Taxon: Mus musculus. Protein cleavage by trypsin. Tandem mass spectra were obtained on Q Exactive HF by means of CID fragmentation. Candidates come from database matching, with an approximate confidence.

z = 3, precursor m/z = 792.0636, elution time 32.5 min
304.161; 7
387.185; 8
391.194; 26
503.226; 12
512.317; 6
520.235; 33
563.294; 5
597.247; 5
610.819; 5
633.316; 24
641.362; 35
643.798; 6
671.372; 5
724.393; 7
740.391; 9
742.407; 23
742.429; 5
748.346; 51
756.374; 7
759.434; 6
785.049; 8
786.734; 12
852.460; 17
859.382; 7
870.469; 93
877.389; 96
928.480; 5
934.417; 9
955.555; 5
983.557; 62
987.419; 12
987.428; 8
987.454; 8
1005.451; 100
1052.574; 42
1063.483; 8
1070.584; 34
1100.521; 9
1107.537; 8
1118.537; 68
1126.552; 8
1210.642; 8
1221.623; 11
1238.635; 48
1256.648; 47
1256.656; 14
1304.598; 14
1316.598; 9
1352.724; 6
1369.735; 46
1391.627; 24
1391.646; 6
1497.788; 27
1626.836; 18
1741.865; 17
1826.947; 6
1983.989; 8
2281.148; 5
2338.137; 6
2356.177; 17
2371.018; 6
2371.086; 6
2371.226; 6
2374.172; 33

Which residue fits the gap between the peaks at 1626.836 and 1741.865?
Peak-to-peak difference 115.029; matches aspartate (D), residue mass 115.027.

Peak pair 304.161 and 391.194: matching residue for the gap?
The gap equals 87.033 and corresponds to serine (S), which has a residue mass of 87.032.

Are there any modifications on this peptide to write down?
Yes. Reportable: carbamidomethylation on E10.

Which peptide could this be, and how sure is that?
IRELETQISE[Carbamidomethyl]LQEDLESER 90%

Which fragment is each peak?
304.161	y2
387.185	ISE[Carbamidomethyl] internal
391.194	y3
503.226	y8^2
512.317	b4
520.235	y4
633.316	y5
641.362	b5
643.798	y10-18^2
724.393	b6-18
740.391	b12-18^2
742.407	b6
748.346	y6
852.460	b7-18
859.382	y7-18
870.469	b7
877.389	y7
955.555	a8
983.557	b8
987.428	y8-18
1005.451	y8
1052.574	b9-18
1070.584	b9
1100.521	b18^2
1118.537	y9
1238.635	b10-18
1256.648	b10
1304.598	y10
1369.735	b11
1391.627	y11
1497.788	b12
1626.836	b13
1741.865	b14
1983.989	b16
2374.172	parent

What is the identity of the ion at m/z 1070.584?
The peak at m/z 1070.584 is b9: the first 9 residues (IRELETQIS), charge 1+.

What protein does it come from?
Myosin-9 (Myh9, Q8VDD5), residues 1106 to 1124.